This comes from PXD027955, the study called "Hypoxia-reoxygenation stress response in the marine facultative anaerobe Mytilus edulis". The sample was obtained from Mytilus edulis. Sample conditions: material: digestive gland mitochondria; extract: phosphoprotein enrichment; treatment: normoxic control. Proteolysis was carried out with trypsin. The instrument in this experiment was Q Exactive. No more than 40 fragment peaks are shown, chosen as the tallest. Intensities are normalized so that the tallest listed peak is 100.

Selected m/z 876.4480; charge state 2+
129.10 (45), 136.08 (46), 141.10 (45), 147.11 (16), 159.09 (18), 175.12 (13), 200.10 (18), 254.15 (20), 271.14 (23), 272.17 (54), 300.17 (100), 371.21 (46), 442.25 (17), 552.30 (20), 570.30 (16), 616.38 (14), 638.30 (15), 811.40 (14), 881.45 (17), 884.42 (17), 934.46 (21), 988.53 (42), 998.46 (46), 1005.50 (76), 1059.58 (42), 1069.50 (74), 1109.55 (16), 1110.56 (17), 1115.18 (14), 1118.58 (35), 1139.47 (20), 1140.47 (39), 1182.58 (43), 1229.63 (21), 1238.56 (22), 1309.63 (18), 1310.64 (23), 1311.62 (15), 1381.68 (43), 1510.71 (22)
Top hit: LWAAQIANGM(ox)QYLEK (0.90)
PTMs: oxidation on M10
Molecular formula: C79H122N20O23S
Explained intensity: 66%
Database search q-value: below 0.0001
Stretches of unproven order: L1-W2, G9-Q11, Y12-E14
Identified fragments: 147.11 [y1]; 552.30 [y4]; 884.42 [y7]; 998.46 [y8]; 1069.50 [y9]; 1182.58 [y10]; 1310.64 [y11]; 1381.68 [y12]; 300.17 [b2]; 371.21 [b3]; 442.25 [b4]; 570.30 [b5]; 129.10 [y1-H2O]; 934.46 [y8-CH4SO]; 1005.50 [y9-CH4SO]; 1118.58 [y10-CH4SO]; 811.40 [y14-NH3^2]; 272.17 [a2]; 200.10 [AQ internal]; 271.14 [AAQ internal]; 136.08 [imm(Y)]; 159.09 [imm(W)]